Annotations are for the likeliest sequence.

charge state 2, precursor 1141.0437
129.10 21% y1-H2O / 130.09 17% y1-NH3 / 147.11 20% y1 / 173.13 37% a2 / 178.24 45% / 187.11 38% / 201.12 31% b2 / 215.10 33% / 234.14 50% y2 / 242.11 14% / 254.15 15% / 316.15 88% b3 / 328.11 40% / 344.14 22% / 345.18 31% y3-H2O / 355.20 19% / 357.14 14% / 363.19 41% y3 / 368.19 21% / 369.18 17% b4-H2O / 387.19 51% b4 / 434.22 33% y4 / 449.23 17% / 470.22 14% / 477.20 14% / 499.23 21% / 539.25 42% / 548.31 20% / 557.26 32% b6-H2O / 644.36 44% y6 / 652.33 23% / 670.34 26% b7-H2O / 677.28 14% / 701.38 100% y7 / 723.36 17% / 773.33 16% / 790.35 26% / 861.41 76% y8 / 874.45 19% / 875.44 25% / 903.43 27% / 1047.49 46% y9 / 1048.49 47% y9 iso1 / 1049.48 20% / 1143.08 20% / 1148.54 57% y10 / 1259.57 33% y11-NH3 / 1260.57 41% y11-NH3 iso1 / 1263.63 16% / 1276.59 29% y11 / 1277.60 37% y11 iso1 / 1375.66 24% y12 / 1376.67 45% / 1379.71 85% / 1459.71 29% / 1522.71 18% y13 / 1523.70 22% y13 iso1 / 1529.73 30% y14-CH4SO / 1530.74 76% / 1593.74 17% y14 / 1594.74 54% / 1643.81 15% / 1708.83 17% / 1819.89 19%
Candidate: SLDASTIAM(ox)VQTWC(cam)GPLAESK - very high, 99%
Modifications: oxidation on M9 and carbamidomethylation on C14; Chemical formula: C97H157N25O34S2; Monoisotopic mass: 2280.0766 Da; Intensity explained: 54%; Order not shown by the fragments: S1-L2, S5-I7, P16-L17

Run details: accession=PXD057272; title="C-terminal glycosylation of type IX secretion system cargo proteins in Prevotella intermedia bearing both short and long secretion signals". Sample: Prevotella intermedia ATCC 25611 = DSM 20706. Experimental condition: strain: ATCC 25611; medium: brain-heart infusion and tryptic soy broth with hemin, vitamin K and cysteine; time: 24 h growth. Protein cleavage by trypsin. Instrument used: Orbitrap Fusion Lumos. Fragmentation used: HCD.